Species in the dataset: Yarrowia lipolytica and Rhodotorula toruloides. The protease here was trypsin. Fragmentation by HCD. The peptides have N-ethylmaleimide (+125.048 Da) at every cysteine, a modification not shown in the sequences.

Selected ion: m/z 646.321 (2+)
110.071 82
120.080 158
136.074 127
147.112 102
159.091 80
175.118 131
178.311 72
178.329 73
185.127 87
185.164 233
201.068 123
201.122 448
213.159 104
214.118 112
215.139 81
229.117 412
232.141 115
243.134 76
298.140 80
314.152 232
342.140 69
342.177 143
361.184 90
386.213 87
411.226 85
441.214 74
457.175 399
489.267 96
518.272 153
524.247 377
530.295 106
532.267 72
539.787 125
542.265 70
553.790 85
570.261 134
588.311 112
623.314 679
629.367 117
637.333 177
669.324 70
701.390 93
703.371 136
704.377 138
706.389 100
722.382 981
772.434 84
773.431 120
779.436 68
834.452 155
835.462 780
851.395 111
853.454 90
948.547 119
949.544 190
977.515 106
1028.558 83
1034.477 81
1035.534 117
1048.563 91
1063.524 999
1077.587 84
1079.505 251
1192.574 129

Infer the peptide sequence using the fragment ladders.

Precursor at m/z 646.321 and 2+, hence neutral mass 1290.627 Da.

Stepping through the y ions from the C-terminus, beginning from water plus a proton (19.018):
y1 175.118: +156.100 = R
y2 232.141: +57.023 = G
y3 361.184: +129.043 = E
y4 524.247: +163.063 = Y
y5 623.314: +99.067 = V
y6 722.382: +99.068 = V
y7 835.462: +113.080 = L/I
y8 1063.524: +228.062 = C(+125.05)
y9 1192.574: +129.050 = E
From the final y ion to the whole peptide (MH+): 99.06 = V

b series, N-terminal residue first, counted from a proton (1.007):
b2 229.117: +228.110 = possibly D + L/I, or E + V, or M + P (order not shown)
b3 457.175: +228.058 = C(+125.05)
b4 570.261: +113.086 = L/I
b5 669.324: +99.063 = V

Calculated mass 1290.628 Da; matched peptide VECIVVYEGR. Telling L from I takes more than these masses.

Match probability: 99%
Peak annotations:
y8 1063.524
y6 722.382
y7 835.462
y5 623.314
a2 201.122
b2 229.117
b3 457.175
y4 524.247
int(IV-CO) 185.164
y6-H2O 704.377
b4 570.261
y1 175.118
y9 1192.574
immonium Y 136.074
y2 232.141
int(IV) 213.159
y3 361.184
int(CIV) 441.214
y8++ 532.267
b5 669.324
a4 542.265